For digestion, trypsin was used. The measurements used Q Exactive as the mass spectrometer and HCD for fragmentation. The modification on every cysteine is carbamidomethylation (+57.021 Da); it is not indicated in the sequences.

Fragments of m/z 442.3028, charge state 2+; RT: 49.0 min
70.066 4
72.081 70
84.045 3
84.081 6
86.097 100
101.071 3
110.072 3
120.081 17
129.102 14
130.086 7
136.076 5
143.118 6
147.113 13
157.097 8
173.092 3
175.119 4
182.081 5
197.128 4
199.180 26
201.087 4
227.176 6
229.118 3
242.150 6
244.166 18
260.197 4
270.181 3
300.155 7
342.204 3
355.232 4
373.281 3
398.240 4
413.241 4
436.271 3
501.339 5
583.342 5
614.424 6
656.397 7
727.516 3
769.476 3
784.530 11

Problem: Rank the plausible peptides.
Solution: VGLIQILK
Probability: 0.99

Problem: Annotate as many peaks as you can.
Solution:
L/I immonium: 86.10
V immonium: 72.08
LI-CO internal: 199.18
a2: 129.10
y1: 147.11
y7: 784.53
b2: 157.10
y1-NH3: 130.09
y5: 614.42
LI internal: 227.18
IQ internal: 242.15
K-NH3 immonium: 84.08
y4: 501.34
y2: 260.20
LIQ internal: 355.23
b3: 270.18
Q-NH3 immonium: 84.05
y3: 373.28
Q immonium: 101.07

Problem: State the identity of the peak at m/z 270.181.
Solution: The peak at m/z 270.181 comes from b3, that is, the first 3 residues (VGL), charge 1+.

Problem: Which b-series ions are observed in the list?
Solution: b2 and b3.

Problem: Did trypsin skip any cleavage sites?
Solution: None were missed.